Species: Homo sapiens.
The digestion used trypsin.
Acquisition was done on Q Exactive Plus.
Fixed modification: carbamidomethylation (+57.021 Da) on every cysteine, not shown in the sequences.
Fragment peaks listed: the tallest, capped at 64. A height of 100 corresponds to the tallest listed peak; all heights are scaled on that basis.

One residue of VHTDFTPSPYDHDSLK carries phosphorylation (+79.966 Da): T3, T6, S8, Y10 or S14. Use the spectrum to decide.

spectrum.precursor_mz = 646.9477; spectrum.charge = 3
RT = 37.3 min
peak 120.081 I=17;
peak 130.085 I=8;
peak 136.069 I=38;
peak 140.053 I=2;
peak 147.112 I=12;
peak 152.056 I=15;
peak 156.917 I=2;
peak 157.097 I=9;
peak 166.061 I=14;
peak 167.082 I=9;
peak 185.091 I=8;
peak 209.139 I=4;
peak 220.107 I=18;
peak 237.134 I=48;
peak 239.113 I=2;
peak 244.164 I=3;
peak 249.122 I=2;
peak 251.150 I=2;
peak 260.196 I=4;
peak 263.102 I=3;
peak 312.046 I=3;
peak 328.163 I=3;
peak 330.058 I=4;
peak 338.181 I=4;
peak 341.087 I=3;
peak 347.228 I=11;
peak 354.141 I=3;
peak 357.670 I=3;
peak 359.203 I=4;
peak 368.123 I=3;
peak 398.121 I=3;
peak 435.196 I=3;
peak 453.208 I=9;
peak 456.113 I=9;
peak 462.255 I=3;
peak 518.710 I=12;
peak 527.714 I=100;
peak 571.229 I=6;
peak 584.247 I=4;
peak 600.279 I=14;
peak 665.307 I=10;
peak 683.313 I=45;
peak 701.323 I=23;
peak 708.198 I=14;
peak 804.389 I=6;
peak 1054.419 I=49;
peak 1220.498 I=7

There is a fit between y8++ at 527.714 and y8 at 1054.419 and Y10, and none between y8++ at 527.714 and y8 at 1054.419 and S8. The evidence from y8++ at 527.714, b6 at 701.323 and y8 at 1054.419 fits Y10 and not T6. y3 at 347.228, y6++ at 357.670 and y4 at 462.255 can be matched with the modification on Y10, but not with it on S14. Result: site Y10, VHTDFTPSPY(ph)DHDSLK.

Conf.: very high
Interpreted peaks:
mz,ion
527.714,y8++
1054.419,y8
237.134,b2
683.313,b6-H2O
701.323,b6
120.081,imm(F)
708.198,int. PY(ph)DHD
600.279,b5
518.710,y8-H2O++
147.112,y1
347.228,y3
453.208,b4
157.097,int. PS-CO
167.082,int. PS-H2O
456.113,int. PY(ph)D
185.091,int. PS
130.085,y1-NH3
1220.498,y10-H2O
571.229,y9++
338.181,b3
209.139,a2
260.196,y2
354.141,int. HTD
341.087,int. PY(ph)
462.255,y4
357.670,y6++
263.102,int. DF
435.196,b4-H2O
249.122,int. FT
239.113,int. HT